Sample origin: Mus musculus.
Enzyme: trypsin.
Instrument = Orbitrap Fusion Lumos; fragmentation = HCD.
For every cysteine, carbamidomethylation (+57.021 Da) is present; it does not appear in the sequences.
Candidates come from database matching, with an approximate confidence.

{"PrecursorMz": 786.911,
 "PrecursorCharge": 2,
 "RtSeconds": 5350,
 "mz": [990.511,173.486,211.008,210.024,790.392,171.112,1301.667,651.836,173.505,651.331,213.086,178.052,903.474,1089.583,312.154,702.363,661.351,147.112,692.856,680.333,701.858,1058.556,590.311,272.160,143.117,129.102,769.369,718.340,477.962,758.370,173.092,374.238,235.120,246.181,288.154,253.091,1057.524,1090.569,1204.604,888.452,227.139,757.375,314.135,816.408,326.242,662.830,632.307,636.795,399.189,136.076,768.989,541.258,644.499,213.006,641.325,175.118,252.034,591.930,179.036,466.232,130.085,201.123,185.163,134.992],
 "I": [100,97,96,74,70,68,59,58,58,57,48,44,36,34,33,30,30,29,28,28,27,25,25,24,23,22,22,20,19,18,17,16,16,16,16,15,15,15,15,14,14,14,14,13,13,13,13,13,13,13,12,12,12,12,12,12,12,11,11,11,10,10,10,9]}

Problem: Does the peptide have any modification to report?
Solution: The answer is no.

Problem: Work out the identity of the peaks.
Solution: 129.102: y1-H2O; 130.085: y1-NH3; 143.117: a2; 147.112: y1; 171.112: b2; 246.181: y2; 272.160: b3; 312.154: int. PDV; 314.135: int. TPD; 374.238: y4; 399.189: int. PDVS; 466.232: b5-H2O; 590.311: y6; 651.331: y13++; 651.836: y13++ isotope; 661.351: y7; 692.856: y14-H2O++; 701.858: y14++; 702.363: y14++ isotope; 790.392: y8; 903.474: y9; 990.511: y10; 1089.583: y11; 1204.604: y12; 1301.667: y13

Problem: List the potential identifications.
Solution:
* VATPDVSLEASEGAVK (99%)

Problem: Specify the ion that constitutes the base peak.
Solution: Ion: y10. m/z: 990.511. Corresponds to the last 10 residues (SLEASEGAVK), charge 1+.